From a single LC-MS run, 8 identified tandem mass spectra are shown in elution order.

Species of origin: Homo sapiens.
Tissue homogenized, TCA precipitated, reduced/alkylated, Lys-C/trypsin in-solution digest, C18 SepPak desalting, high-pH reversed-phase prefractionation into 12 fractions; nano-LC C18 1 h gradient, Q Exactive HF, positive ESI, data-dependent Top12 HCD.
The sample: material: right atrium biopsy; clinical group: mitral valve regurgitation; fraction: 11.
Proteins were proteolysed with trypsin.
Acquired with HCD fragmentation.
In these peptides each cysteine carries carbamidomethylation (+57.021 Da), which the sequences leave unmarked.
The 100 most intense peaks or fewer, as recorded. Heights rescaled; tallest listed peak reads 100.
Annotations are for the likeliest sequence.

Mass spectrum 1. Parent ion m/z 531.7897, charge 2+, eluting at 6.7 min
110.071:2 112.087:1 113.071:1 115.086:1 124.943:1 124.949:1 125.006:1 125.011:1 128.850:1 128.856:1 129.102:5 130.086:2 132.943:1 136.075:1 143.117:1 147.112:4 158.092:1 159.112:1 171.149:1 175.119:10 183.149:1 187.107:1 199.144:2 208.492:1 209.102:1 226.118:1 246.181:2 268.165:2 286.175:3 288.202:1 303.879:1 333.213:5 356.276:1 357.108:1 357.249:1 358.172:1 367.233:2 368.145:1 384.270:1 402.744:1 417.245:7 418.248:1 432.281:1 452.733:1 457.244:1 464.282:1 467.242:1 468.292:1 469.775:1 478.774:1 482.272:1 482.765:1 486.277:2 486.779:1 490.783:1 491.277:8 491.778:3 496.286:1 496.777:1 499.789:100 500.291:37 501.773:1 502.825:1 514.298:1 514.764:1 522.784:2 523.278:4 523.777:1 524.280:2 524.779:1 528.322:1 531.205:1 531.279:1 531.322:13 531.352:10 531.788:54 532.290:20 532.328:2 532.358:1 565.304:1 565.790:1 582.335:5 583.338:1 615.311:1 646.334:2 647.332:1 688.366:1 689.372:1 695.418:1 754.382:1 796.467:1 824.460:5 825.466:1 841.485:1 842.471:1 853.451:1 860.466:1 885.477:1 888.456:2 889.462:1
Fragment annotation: y1 175.119, y3 417.245, b3 384.270, b5 646.334, b7 888.456, y1-NH3 158.092, y5-CH4SO 615.311, b5-CH4SO 582.335, b6-CH4SO 695.418, b7-CH4SO 824.460, a3 356.276, a7 860.466, precursor-CH4SO++ 499.789, precursor-H2O++ 522.784, precursor-NH3++ 523.278, precursor++ 531.788, imm. R-NH3 112.087, y3 M+1 418.248, precursor-CH4SO++ M+1 500.291, precursor-NH3++ M+1 523.777, precursor++ M+1 532.290, b5-CH4SO M+1 583.338, b5 M+1 647.332, b7-CH4SO M+1 825.466, b7 M+1 889.462
Best candidate: KVRM[Oxidation]DLER
Confidence: 90%

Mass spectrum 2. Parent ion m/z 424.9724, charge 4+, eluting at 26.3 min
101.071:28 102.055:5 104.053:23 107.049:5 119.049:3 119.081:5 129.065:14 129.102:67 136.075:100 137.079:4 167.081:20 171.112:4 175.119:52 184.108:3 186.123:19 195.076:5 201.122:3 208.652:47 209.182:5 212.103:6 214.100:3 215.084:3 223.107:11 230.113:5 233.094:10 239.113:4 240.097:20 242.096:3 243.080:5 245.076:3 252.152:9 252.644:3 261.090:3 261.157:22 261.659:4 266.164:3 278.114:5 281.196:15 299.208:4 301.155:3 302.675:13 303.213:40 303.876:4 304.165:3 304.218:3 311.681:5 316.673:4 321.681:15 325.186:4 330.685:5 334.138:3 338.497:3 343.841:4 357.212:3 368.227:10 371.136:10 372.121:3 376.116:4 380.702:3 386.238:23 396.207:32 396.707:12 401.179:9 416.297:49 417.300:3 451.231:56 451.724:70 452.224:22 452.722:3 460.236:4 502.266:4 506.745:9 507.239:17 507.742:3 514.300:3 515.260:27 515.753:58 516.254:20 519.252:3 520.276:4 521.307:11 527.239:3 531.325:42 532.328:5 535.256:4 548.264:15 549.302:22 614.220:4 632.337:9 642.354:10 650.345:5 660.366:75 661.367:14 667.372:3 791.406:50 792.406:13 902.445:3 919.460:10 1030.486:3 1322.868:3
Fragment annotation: y1 175.119, y2 303.213, y3 416.297, y3++ 208.652, y4 531.325, y4++ 266.164, y5 660.366, y5++ 330.685, y6 791.406, y6++ 396.207, y7 919.460, y7++ 460.236, b2 186.123, b3 299.208, b4 386.238, b5 549.302, b6 650.345, b9++ 519.252, y4-NH3 514.300, y5-H2O 642.354, y5-H2O++ 321.681, y7-NH3 902.445, y7-H2O++ 451.231, y7-NH3++ 451.724, y8-H2O++ 515.260, y8-NH3++ 515.753, b3-H2O 281.196, b4-H2O 368.227, b6-H2O 632.337, b6-H2O++ 316.673, b7-H2O++ 380.702, a5 521.307, internal LS 201.122, internal TQ-H2O 212.103, internal TQ 230.113, internal ME-CO 233.094, internal ME-H2O 243.080, internal ED 245.076, internal ME 261.090, internal DLK 357.212, internal MED 376.116, imm. Q 101.071, imm. E 102.055, imm. M 104.053, imm. Y 136.075, imm. Y M+1 137.079, y2 M+1 304.218, y6++ M+1 396.707, y3 M+1 417.300, y7-NH3++ M+1 452.224, y7-NH3++ M+2 452.722, y8-NH3++ M+1 516.254, y4 M+1 532.328, y5 M+1 661.367, y6 M+1 792.406
Best candidate: GKLSYTQQMEDLKR
Confidence: 99%
Protein match: Myosin-6 (MYH6, P13533)
Residues: 1306-1319

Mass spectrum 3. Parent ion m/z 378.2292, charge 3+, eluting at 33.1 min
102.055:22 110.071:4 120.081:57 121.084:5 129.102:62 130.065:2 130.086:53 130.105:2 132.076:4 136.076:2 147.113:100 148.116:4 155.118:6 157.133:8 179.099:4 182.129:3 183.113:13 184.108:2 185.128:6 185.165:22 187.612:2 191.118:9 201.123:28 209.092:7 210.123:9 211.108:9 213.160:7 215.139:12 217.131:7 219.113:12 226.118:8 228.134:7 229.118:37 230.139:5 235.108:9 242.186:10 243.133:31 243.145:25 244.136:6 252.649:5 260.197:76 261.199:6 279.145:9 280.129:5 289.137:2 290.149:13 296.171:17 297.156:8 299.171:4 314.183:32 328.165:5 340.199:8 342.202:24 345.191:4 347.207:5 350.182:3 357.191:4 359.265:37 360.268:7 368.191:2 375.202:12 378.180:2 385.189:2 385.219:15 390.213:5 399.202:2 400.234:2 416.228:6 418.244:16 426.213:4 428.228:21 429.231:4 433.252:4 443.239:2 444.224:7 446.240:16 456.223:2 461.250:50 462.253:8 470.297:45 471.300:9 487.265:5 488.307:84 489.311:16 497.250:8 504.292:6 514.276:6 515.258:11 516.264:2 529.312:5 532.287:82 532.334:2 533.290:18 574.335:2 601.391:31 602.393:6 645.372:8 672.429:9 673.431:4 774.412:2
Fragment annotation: y1 147.113, y2 260.197, y3 359.265, y4 488.307, y5 601.391, y6 672.429, b2 243.145, b3 314.183, b4 461.250, b5 532.287, b6 645.372, b7 774.412, y1-H2O 129.102, y1-NH3 130.086, y2-H2O 242.186, y4-H2O 470.297, b2-NH3 226.118, b3-H2O 296.171, b3-NH3 297.156, b4-H2O 443.239, b4-NH3 444.224, b5-H2O 514.276, b5-NH3 515.258, a4 433.252, a5 504.292, internal AL-CO 157.133, internal AL 185.128, internal VI-CO 185.165, internal AF-CO 191.118, internal EV-CO 201.123, internal EV-H2O 211.108, internal VI 213.160, internal LE-CO 215.139, internal AF 219.113, internal EV 229.118, internal LE 243.133, internal AFA 290.149, internal LEV 342.202, internal KAF 347.207, internal KAFA 418.244, imm. E 102.055, imm. F 120.081, imm. F M+1 121.084, y1-H2O M+1 130.105, y1 M+1 148.116, internal LE M+1 244.136, y2 M+1 261.199, y3 M+1 360.268, b4 M+1 462.253, y4-H2O M+1 471.300, y4 M+1 489.311, b5-NH3 M+1 516.264, b5 M+1 533.290, y5 M+1 602.393, y6 M+1 673.431
Best candidate: NKAFALEVIK
Confidence: 99%
Protein match: Inorganic pyrophosphatase 2, mitochondrial (PPA2, Q9H2U2)
Residues: 260-269

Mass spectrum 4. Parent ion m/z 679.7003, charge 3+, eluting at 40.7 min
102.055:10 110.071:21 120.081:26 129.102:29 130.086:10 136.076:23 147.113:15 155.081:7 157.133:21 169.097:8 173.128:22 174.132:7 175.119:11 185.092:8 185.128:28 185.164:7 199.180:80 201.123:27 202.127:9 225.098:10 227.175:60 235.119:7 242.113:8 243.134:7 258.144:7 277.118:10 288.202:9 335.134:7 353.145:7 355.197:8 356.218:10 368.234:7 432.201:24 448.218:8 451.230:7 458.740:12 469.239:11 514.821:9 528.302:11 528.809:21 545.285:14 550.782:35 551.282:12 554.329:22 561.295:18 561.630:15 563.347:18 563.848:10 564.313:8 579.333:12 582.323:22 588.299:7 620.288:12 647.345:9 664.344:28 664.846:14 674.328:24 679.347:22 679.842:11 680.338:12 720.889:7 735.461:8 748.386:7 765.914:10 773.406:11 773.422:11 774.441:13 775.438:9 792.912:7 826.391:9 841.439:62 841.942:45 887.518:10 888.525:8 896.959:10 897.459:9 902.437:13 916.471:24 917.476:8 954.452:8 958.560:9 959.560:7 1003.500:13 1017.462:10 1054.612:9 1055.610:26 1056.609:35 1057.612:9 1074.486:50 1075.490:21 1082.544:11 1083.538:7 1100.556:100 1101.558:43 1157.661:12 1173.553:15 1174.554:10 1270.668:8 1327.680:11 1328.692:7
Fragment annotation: y1 147.113, y5 620.288, y6 748.386, y8 916.471, y8++ 458.740, y9 1003.500, y10 1100.556, y10++ 550.782, y12 1270.668, y13 1327.680, y13++ 664.344, y14++ 720.889, y16++ 792.912, y17++ 841.439, y17+++ 561.295, b2 227.175, b3 356.218, y1-H2O 129.102, y1-NH3 130.086, y2-NH3 258.144, y10-H2O 1082.544, y18-H2O++ 896.959, a2 199.180, internal PGS 242.113, internal PGSL 355.197, internal PGSLGG 469.239, imm. E 102.055, y10++ M+1 551.282, y17+++ M+1 561.630, y13++ M+1 664.846, y17++ M+1 841.942, y18-H2O++ M+1 897.459, y8 M+1 917.476, y10-H2O M+1 1083.538, y10 M+1 1101.558, y13 M+1 1328.692
Best candidate: LLEPGSLGGIPSPAKSEEQK
Confidence: 99%
Protein match: Mitochondrial import inner membrane translocase subunit Tim22 (TIMM22, Q9Y584)
Residues: 41-60

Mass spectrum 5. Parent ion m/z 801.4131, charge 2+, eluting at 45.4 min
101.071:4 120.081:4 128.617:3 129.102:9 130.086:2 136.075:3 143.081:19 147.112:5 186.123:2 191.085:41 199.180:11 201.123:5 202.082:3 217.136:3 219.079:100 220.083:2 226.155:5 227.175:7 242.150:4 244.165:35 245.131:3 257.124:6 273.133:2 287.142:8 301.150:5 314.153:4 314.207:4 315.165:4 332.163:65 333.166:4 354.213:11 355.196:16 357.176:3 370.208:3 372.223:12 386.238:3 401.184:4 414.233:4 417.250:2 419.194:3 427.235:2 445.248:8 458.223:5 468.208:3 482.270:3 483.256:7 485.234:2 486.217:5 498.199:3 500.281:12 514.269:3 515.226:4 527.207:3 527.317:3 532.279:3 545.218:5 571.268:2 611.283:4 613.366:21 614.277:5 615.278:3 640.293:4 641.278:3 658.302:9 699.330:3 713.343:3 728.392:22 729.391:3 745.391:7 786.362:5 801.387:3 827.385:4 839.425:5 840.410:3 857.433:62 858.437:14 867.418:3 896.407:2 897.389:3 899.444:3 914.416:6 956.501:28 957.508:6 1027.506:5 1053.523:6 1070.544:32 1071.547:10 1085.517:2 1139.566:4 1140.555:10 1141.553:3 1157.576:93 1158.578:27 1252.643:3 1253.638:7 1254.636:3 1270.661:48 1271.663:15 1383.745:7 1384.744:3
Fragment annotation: y1 147.112, y2 244.165, y3 372.223, y4 500.281, y5 613.366, y6 728.392, y7 857.433, y8 956.501, y9 1070.544, y10 1157.576, y11 1270.661, y12 1383.745, b2 219.079, b3 332.163, b4 445.248, b5 532.279, b7 745.391, y1-H2O 129.102, y1-NH3 130.086, y2-H2O 226.155, y3-H2O 354.213, y3-NH3 355.196, y4-H2O 482.270, y4-NH3 483.256, y7-H2O 839.425, y7-NH3 840.410, y9-NH3 1053.523, y10-H2O 1139.566, y10-NH3 1140.555, y11-H2O 1252.643, y11-NH3 1253.638, b3-H2O 314.153, b4-H2O 427.235, b5-H2O 514.269, b10-NH3 1085.517, a2 191.085, a4 417.250, internal IL-CO 199.180, internal LS 201.123, internal SN 202.082, internal MI-CO 217.136, internal IL 227.175, internal LQ 242.150, internal MI 245.131, internal QQ 257.124, internal SNV 301.150, internal ILS 314.207, internal LSN 315.165, internal DLQ 357.176, internal LQQ 370.208, internal LSNV 414.233, internal DLQQ 485.234, internal EDLQ 486.217, imm. Q 101.071, b2 M+1 220.083, b3 M+1 333.166, y6 M+1 729.391, y7 M+1 858.437, y8 M+1 957.508, y9 M+1 1071.547, y10-NH3 M+1 1141.553, y10 M+1 1158.578, y11-NH3 M+1 1254.636, y11 M+1 1271.663, y12 M+1 1384.744
Best candidate: SMILSNVEDLQQPK
Confidence: 99%
Protein match: Cardiomyopathy-associated protein 5 (CMYA5, Q8N3K9)
Residues: 2266-2279

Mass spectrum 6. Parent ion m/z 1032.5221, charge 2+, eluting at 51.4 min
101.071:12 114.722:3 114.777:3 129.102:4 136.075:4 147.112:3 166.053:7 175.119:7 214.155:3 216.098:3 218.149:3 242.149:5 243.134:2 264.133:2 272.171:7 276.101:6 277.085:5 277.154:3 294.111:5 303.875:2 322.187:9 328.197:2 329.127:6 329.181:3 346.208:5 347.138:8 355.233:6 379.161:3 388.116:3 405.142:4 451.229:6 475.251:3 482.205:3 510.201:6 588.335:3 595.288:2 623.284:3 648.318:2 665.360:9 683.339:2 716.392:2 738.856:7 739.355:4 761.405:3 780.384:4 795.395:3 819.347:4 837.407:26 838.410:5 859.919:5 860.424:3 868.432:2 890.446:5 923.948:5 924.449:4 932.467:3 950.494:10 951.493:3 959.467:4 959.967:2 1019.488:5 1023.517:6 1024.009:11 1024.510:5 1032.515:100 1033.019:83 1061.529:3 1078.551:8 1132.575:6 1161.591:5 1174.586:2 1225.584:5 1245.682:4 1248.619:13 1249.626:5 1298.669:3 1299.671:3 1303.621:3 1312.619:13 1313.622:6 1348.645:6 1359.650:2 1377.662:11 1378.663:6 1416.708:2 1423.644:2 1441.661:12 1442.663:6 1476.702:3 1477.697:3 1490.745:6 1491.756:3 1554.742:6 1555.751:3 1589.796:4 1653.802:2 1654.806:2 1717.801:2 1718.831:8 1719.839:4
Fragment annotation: y1 147.112, y2 218.149, y3 346.208, y4 475.251, y5 588.335, y6 716.392, y8 932.467, y10 1174.586, y12 1416.708, b6 648.318, b7 761.405, b8 890.446, b9 1019.488, b10 1132.575, b12 1348.645, b13 1476.702, b13++ 738.856, b14 1589.796, b14++ 795.395, b15 1718.831, b15++ 859.919, b16++ 923.948, b17++ 959.467, y1-H2O 129.102, y3-H2O 328.197, y3-NH3 329.181, precursor-H2O++ 1023.517, precursor-NH3++ 1024.009, precursor++ 1032.515, imm. Q 101.071, b13++ M+1 739.355, b15++ M+1 860.424, b16++ M+1 924.449, b17++ M+1 959.967, precursor-NH3++ M+1 1024.510, precursor++ M+1 1033.019, b13 M+1 1477.697, b15 M+1 1719.839
Best candidate: [Gln->pyro-Glu]-QRHATALEELSEQLEQAK
Confidence: 99%
Protein match: Myosin-10 (MYH10, P35580)
Residues: 1199-1216

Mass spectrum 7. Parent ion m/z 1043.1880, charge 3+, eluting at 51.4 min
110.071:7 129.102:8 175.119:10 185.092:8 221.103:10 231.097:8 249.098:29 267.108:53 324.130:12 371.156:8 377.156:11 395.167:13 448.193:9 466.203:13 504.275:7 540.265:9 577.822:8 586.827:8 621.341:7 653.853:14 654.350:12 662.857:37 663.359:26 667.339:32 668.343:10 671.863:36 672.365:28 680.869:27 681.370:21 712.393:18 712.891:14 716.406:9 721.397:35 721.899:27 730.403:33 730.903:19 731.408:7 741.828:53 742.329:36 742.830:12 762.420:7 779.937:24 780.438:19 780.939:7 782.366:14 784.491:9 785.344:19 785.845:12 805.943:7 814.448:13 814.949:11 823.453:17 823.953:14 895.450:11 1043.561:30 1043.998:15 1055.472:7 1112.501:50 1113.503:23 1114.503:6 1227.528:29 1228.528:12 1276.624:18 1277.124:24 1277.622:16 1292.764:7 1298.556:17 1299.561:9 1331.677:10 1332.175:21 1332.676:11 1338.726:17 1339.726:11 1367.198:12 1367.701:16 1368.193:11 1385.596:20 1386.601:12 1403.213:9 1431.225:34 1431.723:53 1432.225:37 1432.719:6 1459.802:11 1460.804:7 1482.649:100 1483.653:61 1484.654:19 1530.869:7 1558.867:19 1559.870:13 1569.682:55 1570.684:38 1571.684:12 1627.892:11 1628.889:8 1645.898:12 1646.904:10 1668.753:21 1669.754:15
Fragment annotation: y1 175.119, y4 504.275, y5 667.339, y6 782.366, y7 895.450, y8 1055.472, y9 1112.501, y10 1227.528, y11 1298.556, y12 1385.596, y13 1482.649, y13++ 741.828, y14 1569.682, y14++ 785.344, y15 1668.753, y25++ 1331.677, y26++ 1367.198, y28++ 1431.225, b2 267.108, b3 324.130, b4 395.167, b5 466.203, b12++ 586.827, b14++ 680.869, b15 1459.802, b15++ 730.403, b16 1558.867, b16++ 779.937, b17 1645.898, b17++ 823.453, b2-H2O 249.098, b4-H2O 377.156, b5-H2O 448.193, b12-H2O++ 577.822, b13-H2O++ 621.341, b14-H2O++ 671.863, b15-H2O++ 721.397, b17-H2O 1627.892, b17-H2O++ 814.448, a16 1530.869, internal SP 185.092, internal PSAD 371.156, imm. H 110.071, y5 M+1 668.343, b14-H2O++ M+1 672.365, b14++ M+1 681.370, b15-H2O++ M+1 721.899, b15++ M+1 730.903, b15++ M+2 731.408, y13++ M+1 742.329, y13++ M+2 742.830, b16++ M+1 780.438, b16++ M+2 780.939, y14++ M+1 785.845, b17-H2O++ M+1 814.949, b17++ M+1 823.953, y9 M+1 1113.503, y9 M+2 1114.503, y10 M+1 1228.528, y11 M+1 1299.561, y25++ M+1 1332.175, y25++ M+2 1332.676, y26++ M+1 1367.701, y26++ M+2 1368.193, y12 M+1 1386.601, y28++ M+1 1431.723, y28++ M+2 1432.225, y28++ M+3 1432.719, b15 M+1 1460.804, y13 M+1 1483.653, y13 M+2 1484.654, b16 M+1 1559.870, y14 M+1 1570.684, y14 M+2 1571.684, b17-H2O M+1 1628.889, b17 M+1 1646.904, y15 M+1 1669.754
Best candidate: EHGAAGAIRPLVSTVVSPSADGCLDYSLER
Confidence: 99%
Protein match: D-ribitol-5-phosphate cytidylyltransferase (CRPPA, A4D126)
Residues: 176-205

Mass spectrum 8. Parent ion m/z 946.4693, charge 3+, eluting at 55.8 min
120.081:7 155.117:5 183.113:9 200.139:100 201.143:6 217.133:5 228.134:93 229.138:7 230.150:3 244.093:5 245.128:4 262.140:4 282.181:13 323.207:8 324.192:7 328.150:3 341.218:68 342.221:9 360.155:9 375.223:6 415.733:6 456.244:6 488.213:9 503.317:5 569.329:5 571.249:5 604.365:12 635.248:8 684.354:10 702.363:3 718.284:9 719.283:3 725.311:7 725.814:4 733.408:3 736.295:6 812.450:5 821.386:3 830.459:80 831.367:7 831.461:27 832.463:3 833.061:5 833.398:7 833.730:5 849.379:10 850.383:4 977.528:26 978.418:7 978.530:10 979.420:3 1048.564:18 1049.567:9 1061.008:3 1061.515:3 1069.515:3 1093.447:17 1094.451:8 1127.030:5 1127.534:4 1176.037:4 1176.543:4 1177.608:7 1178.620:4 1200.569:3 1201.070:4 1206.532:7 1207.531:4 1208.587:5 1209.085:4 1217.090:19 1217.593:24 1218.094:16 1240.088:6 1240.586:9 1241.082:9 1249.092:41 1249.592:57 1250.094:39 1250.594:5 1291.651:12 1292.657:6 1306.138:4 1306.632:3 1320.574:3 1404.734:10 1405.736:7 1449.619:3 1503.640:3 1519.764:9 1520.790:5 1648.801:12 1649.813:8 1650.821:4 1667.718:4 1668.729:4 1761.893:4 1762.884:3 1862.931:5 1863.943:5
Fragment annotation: y2 262.140, y3 375.223, y4 503.317, y5 604.365, y6 733.408, y7 830.459, y7++ 415.733, y8 977.528, y9 1048.564, y10 1177.608, y11 1291.651, y12 1404.734, y13 1519.764, y14 1648.801, y15 1761.893, y16 1862.931, y18++ 1069.515, y19++ 1127.030, y20++ 1200.569, y21++ 1249.092, y21+++ 833.061, b2 228.134, b3 341.218, y7-H2O 812.450, y18-NH3++ 1061.008, y21-CH4SO++ 1217.090, y21-H2O++ 1240.088, b3-H2O 323.207, b3-NH3 324.192, a2 200.139, internal PF-CO 217.133, internal TK 230.150, internal DQ 244.093, internal PF 245.128, internal PET 328.150, internal PFD 360.155, internal PETK 456.244, internal PFDQ 488.213, internal PETKL 569.329, internal PFDQM[Oxidation] 635.248, internal PETKLD 684.354, internal PFDQM[Oxidation]T 736.295, imm. F 120.081, a2 M+1 201.143, b2 M+1 229.138, b3 M+1 342.221, y7 M+1 831.461, y7 M+2 832.463, y21+++ M+1 833.398, y21+++ M+2 833.730, y8 M+1 978.530, y9 M+1 1049.567, y18-NH3++ M+1 1061.515, y19++ M+1 1127.534, y10 M+1 1178.620, y20++ M+1 1201.070, y21-CH4SO++ M+1 1217.593, y21-CH4SO++ M+2 1218.094, y21-H2O++ M+1 1240.586, y21-H2O++ M+2 1241.082, y21++ M+1 1249.592, y21++ M+2 1250.094, y21++ M+3 1250.594, y11 M+1 1292.657, y12 M+1 1405.736, y14 M+1 1649.813, y14 M+2 1650.821, y15 M+1 1762.884, y16 M+1 1863.943
Best candidate: NLIPFDQM[Oxidation]TIEDLNEAFPETKLDK
Confidence: 99%
Protein match: ATP synthase peripheral stalk subunit d, mitochondrial (ATP5PD, O75947)
Residues: 124-147